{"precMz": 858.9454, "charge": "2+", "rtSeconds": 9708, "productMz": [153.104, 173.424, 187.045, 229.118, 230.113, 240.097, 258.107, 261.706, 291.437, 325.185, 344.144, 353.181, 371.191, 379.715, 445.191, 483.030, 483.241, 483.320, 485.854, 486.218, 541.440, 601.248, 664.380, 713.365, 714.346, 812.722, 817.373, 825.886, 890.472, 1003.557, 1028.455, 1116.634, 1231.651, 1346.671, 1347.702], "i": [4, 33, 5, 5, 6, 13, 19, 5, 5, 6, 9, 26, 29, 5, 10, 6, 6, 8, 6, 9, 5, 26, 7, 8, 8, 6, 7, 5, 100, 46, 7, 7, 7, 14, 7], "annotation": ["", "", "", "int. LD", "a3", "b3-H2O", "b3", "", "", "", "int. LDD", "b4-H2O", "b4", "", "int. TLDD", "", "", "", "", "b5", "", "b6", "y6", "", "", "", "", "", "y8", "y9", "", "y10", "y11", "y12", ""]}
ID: [Formyl]-GATLDDILPEAFATVR, outside chance, 35%

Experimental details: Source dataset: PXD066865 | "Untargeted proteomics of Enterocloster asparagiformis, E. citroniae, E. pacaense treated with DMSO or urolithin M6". Experimental condition: material: cell lysate; treatment: vehicle (DMSO); time: 4 h. The sample was digested using trypsin. Spectra were acquired on Orbitrap Fusion.